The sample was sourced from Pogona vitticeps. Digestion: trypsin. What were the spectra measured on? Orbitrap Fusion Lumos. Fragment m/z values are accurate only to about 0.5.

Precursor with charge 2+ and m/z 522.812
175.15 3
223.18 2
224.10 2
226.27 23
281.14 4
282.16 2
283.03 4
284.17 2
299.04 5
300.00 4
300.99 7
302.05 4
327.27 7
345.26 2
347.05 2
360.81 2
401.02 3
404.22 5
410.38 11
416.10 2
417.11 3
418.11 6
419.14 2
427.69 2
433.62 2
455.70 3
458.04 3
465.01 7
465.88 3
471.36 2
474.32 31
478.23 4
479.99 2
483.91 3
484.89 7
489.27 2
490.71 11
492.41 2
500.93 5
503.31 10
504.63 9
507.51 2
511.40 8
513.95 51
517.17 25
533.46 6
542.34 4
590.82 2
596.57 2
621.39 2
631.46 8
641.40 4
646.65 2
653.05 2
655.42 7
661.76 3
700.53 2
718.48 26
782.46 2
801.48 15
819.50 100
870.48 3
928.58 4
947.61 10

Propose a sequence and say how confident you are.
PKTSKVTQR
ID confidence: 99%

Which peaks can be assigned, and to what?
175.15: y1
226.27: b2
327.27: b3
404.22: y3
410.38: y7^2
474.32: y8^2
503.31: y4
513.95: precursor-H2O^2
542.34: b5
631.46: y5
641.40: b6
700.53: y6-H2O
718.48: y6
801.48: y7-H2O
819.50: y7
870.48: b8
947.61: y8

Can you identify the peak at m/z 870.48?
Peak m/z 870.48 -> b8: the first 8 residues (PKTSKVTQ), charge 1+.

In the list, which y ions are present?
y1, y3, y4, y5, y6, y7 and y8.